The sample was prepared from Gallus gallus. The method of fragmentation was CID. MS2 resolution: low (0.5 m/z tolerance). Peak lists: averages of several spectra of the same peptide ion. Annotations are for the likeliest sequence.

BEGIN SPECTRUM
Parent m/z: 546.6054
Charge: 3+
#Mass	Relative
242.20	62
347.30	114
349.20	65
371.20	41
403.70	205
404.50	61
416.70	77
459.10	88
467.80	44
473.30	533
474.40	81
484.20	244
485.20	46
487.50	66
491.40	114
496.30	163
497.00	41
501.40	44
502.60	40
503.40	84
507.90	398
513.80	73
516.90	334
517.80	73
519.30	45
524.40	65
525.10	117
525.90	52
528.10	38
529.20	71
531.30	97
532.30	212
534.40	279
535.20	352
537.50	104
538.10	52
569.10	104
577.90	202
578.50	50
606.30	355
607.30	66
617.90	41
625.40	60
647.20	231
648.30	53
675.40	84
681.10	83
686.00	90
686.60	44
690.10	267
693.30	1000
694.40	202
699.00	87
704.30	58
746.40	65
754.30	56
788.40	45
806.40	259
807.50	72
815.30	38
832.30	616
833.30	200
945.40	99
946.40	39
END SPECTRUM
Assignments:
y_6 693.30
b_7 832.30
b_8++ 473.30
b_9-H2O++ 507.90
y_5 606.30
b_9++ 516.90
y_7 806.40
b_4 484.20
b_5 647.20
y_7++ 403.70
y_6 isotope 694.40
y_10++ 577.90
b_7 isotope 833.30
y_9++ 496.30
y_6++ 347.30
y_4 491.40
b_8 945.40
y_12++ 699.00
b_7++ 416.70
y_7 isotope 807.50
y_5 isotope 607.30
b_13++ 746.40
b_2 242.20
b_6 704.30
b_5 isotope 648.30
b_4 isotope 485.20
y_8++ 467.80
b_11++ 617.90
b_3 371.20
b_8 isotope 946.40
Proposed peptides:
  LQEIYGQLSDSQEK [99%]
Matched intensity: 66%
Backbone bonds with an ion: 11 of 13
From protein: Apolipoprotein B (APOB, P11682)
Residues: 296-309